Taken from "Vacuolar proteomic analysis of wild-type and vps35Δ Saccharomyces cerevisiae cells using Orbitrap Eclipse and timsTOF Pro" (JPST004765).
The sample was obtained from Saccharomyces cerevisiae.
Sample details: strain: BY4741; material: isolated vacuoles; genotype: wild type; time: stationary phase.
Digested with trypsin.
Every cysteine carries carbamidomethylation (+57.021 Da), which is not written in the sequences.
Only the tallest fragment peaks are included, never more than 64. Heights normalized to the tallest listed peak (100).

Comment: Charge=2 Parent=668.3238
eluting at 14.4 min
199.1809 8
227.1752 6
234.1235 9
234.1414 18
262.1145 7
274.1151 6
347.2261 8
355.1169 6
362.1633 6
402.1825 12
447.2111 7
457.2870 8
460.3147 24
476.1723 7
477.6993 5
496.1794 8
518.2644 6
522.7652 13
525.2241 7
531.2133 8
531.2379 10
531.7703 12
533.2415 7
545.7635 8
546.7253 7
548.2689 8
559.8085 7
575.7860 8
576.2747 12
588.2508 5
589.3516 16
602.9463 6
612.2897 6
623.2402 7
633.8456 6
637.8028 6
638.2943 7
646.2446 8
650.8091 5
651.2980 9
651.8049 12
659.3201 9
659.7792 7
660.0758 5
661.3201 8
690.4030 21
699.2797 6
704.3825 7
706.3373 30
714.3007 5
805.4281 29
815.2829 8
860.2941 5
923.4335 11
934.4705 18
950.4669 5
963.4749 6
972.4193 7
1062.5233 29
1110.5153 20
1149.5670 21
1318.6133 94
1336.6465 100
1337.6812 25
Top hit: WSQEDTELLSK (very high, 99%)
Molecular formula: C58H90N14O22
Explained intensity: 31%
Source protein: Uncharacterized protein YEL043W (YEL043W, P32618)
Residues: 316-326
Measured neutral mass: 1334.633 Da
Residues whose order the peaks leave open: S10-K11
Fragment matches: 234.1414: y2 | 274.1151: b2 | 347.2261: y3 | 402.1825: b3 | 460.3147: y4 | 522.7652: y9-H2O²⁺ | 531.2133: b4 | 531.7703: y9²⁺ | 589.3516: y5 | 646.2446: b5 | 659.3201: p-H2O²⁺ | 690.4030: y6 | 805.4281: y7 | 934.4705: y8 | 1062.5233: y9 | 1149.5670: y10